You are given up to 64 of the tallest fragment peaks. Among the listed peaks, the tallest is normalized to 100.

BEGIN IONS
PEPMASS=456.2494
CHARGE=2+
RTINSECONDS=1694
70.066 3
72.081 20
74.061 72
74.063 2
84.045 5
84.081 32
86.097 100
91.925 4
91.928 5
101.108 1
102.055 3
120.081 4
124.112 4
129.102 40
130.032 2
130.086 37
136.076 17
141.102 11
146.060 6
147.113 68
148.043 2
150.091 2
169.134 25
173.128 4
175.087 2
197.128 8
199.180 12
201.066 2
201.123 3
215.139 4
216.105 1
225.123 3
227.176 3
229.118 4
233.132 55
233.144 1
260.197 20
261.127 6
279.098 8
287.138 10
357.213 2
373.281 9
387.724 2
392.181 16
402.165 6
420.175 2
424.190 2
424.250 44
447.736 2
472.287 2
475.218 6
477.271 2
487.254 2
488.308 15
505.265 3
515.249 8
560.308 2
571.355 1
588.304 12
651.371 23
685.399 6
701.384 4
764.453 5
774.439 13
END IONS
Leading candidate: M[Oxidation]LYDLLK - 99%
Formula: C42H70N8O12S | Bonds covered: 6 of 6 | Organism: Acetivibrio thermocellus | Neutral mass: 910.484 Da
Fragment matches: immonium K-NH3 = 84.08, immonium L/I = 86.10, immonium K = 101.11, y1-H2O = 129.10, y1-NH3 = 130.09, immonium Y = 136.08, y1 = 147.11, b2-CH4SO = 197.13, internal LL-CO = 199.18, internal DL-CO = 201.12, internal LL = 227.18, internal DL = 229.12, a2 = 233.13, y2 = 260.20, b2 = 261.13, internal YD = 279.10, y3 = 373.28, internal LYD = 392.18, b3 = 424.19, p-CH4SO 2+ = 424.25, p-NH3 2+ = 447.74, b4-CH4SO = 475.22, y4 = 488.31, internal LYDL = 505.27, b5-CH4SO = 588.30, y5 = 651.37, b6-CH4SO = 701.38, y6 = 764.45

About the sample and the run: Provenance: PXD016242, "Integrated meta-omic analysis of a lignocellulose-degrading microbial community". Recorded for this sample: organism: SEM1b microbial consortium (Ruminiclostridium thermocellum, Coprothermobacter proteolyticus, Methanothermobacter thermautotrophicus and others); material: cells from culture; medium: spruce cellulose medium; time: 13 h. Digestion of the proteins employed trypsin. MS instrument: Q Exactive | fragmentation: HCD.